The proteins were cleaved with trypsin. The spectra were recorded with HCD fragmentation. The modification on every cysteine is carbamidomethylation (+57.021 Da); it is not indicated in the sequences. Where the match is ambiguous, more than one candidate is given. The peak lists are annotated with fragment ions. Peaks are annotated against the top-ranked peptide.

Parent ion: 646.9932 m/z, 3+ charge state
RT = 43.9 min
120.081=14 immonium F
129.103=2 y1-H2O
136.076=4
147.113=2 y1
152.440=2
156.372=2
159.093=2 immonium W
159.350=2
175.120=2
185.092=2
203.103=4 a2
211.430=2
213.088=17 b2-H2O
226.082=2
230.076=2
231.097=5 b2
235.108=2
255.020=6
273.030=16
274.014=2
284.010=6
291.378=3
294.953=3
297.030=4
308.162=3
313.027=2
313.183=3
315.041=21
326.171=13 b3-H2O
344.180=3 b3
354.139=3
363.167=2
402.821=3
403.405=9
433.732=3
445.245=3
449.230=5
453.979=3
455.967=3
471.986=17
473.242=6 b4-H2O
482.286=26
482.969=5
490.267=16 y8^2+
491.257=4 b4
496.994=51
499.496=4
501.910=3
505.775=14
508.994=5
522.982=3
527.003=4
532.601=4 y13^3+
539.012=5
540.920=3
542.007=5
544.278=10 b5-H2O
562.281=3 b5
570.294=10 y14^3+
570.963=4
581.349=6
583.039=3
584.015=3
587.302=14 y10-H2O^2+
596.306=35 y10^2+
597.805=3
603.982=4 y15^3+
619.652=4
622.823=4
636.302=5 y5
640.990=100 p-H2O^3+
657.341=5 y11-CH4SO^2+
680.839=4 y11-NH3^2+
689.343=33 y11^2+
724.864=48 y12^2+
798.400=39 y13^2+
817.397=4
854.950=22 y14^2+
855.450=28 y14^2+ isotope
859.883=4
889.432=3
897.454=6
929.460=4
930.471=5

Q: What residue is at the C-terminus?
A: Lysine, K.

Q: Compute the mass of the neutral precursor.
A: 1937.958 Da = 3 × (m/z − 1.00728).

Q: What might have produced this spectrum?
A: ETLFAWPDKKSNEM(+15.99)VK
ID confidence: very high, 99%
Not ruled out: n/a